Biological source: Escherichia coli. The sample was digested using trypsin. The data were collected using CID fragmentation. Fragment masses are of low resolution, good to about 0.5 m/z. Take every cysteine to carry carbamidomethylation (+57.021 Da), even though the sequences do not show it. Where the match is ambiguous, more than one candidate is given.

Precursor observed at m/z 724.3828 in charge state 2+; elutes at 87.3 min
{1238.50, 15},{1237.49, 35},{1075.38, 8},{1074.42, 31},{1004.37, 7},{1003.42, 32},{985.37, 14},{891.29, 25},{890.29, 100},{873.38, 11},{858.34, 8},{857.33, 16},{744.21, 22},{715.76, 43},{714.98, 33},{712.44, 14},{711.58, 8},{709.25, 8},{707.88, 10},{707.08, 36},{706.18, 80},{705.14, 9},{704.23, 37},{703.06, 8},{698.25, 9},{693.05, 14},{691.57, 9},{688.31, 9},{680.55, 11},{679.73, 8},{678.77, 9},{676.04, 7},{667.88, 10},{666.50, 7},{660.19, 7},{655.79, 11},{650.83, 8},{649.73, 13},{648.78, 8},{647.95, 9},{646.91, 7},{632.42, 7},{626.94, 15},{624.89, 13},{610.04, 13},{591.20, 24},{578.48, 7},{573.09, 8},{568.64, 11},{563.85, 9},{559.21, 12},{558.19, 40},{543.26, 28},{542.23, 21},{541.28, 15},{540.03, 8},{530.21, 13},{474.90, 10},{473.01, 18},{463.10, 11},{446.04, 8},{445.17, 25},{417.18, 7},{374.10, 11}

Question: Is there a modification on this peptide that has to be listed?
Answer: None to report.

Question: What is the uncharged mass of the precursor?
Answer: That works out to 1446.751 Da: (m/z − 1.00728) × 2.

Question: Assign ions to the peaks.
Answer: 463.10 y4; 591.20 y5 +Q; 704.23 y6 +L; 890.29 y7 +W; 1003.42 y8 +I; 1074.42 y9 +A; 1237.49 y10 +Y; 374.10 b3 +PLY; 445.17 b4 +A; 558.19 b5 +I; 744.21 b6 +W; 857.33 b7 +L; 573.09 y5-H2O; 417.18 a4; 530.21 a5; 985.37 b8 or y8-H2O; 714.98 precursor-H2O^2; 559.21 b5 M+1; 705.14 y6 M+1; 858.34 b7 M+1; 891.29 y7 M+1; 1004.37 y8 M+1; 1075.38 y9 M+1; 1238.50 y10 M+1

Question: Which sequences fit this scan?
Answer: PLYAIWLQNSDK [0.99]

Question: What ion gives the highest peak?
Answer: The peak at m/z 890.29 belongs to y7, i.e. the last 7 residues (WLQNSDK), charge 1+.

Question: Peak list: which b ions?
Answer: b3, b4, b5, b6 and b7.

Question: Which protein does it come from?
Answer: HTH-type transcriptional regulator HdfR (hdfR, Q8XAW1), residues 251 to 262.